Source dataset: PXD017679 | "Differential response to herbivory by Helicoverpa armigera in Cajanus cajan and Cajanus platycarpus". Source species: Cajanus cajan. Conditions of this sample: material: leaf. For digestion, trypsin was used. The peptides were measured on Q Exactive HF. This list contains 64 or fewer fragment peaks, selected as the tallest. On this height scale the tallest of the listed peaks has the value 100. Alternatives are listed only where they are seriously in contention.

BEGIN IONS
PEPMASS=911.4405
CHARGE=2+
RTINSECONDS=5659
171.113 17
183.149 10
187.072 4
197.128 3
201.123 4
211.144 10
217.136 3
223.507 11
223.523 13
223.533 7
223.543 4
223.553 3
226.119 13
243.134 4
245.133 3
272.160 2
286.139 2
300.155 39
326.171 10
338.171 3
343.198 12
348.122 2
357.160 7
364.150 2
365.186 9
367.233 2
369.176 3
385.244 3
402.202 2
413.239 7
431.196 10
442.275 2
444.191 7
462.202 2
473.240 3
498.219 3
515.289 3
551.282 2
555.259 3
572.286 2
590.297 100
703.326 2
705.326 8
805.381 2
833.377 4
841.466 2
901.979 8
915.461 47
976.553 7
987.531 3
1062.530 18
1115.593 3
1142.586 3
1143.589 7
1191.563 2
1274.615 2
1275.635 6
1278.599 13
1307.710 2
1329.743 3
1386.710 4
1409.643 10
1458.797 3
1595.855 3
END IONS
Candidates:
#1 LGEIMSEFPLDPQMSK	0.99
Molecular formula: C80H128N18O26S2
Theoretical neutral mass: 1820.8689 Da
Residues the ladder does not order: L1-G2, P9-L10, P12-Q13, M14-K16
Ions assigned:
590.297,y5
915.461,y8
300.155,b3
1062.530,y9
171.113,b2
1278.599,y11
226.119,int. PQ
183.149,int. PL-CO
1409.643,y12
431.196,int. GEIM
211.144,int. PL
326.171,int. PLD
365.186,y3
705.326,y6
413.239,b4
444.191,int. PQMS
357.160,int. PQM
243.134,int. EI
187.072,int. GE
217.136,int. IM-CO
385.244,a4
245.133,int. IM
473.240,int. FPLD
551.282,int. PLDPQ
348.122,int. MSE
572.286,y5-H2O
1191.563,y10
272.160,a3
364.150,int. SEF